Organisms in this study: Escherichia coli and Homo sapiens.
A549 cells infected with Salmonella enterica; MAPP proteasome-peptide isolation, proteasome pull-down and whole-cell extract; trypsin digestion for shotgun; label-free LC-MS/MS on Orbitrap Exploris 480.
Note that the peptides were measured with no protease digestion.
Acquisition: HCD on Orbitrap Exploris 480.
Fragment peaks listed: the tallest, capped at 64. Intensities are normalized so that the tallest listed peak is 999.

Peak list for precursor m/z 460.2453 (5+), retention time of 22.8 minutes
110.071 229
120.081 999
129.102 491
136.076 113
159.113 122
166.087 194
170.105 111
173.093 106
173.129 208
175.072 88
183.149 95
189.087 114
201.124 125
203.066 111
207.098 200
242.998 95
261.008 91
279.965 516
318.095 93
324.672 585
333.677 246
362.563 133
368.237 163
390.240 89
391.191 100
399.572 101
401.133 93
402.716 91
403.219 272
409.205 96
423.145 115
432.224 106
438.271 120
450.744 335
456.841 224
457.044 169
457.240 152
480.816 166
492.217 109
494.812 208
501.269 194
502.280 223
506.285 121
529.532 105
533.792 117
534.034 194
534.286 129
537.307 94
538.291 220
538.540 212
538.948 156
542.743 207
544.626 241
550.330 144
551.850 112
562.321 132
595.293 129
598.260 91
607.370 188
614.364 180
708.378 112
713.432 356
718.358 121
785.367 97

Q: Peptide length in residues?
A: 19 residues in total.

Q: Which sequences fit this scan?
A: VHTRRPKLPQTSDDEKKDF (very strong)

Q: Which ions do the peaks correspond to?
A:
110.071  immonium H
120.081  immonium F
166.087  y1
318.095  SDD internal
324.672  y5-H2O(2+)
333.677  y5(2+)
362.563  b9(3+)
391.191  y6(2+)
409.205  y3
438.271  b7(2+)
456.841  precursor-NH3(5+)
457.044  precursor-NH3(5+)+i
492.217  y8(2+)
494.812  b8(2+)
501.269  DEKK internal
506.285  b13(3+)
537.307  y4
542.743  y9(2+)
544.626  b14(3+)
598.260  y10-NH3(2+)
607.370  b10(2+)

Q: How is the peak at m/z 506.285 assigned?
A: The peak at m/z 506.285 is the ion b13(3+), which here means the first 13 residues (VHTRRPKLPQTSD), charge 3+.